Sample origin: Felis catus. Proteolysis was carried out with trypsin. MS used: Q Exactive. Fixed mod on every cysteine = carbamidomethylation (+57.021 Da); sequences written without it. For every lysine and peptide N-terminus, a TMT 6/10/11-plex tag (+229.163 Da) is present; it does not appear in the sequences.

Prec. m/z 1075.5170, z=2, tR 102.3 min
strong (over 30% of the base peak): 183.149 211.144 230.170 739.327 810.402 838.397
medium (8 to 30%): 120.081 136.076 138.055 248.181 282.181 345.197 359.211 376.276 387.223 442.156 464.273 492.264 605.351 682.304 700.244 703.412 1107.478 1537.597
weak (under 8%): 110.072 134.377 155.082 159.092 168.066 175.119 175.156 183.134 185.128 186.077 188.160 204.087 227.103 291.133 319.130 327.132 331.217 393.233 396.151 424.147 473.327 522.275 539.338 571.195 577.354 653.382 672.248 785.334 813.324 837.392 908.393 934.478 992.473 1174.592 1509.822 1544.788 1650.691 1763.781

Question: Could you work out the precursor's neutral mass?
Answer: Take the m/z, subtract 1.00728, multiply what remains by 2, and you get 2149.019 Da.

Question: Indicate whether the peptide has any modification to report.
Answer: Yes, modified as follows: deamidation on N8.

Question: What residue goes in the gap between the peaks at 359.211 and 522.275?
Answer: The match is tyrosine (Y): gap 163.064, residue mass 163.063.

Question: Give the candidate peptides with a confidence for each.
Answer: EYCGVPGN[Deamidated]GDEELLPIAS
P(correct): 98%

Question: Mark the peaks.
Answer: [(136.076, "Imm-Y"), (230.170, "whole tag"), (282.181, "int. PIA"), (331.217, "a(1)"), (359.211, "b(1)"), (387.223, "y(4)"), (442.156, "int. PGN[Deamidated]GD"), (522.275, "b(2)"), (571.195, "int. PGN[Deamidated]GDE"), (682.304, "b(3)"), (739.327, "b(4)"), (810.402, "a(5)"), (838.397, "b(5)"), (992.473, "b(7)"), (1107.478, "b(8)"), (1650.691, "b(13)"), (1763.781, "b(14)")]

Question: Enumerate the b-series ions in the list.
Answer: b1, b2, b3, b4, b5, b7, b8, b13 and b14.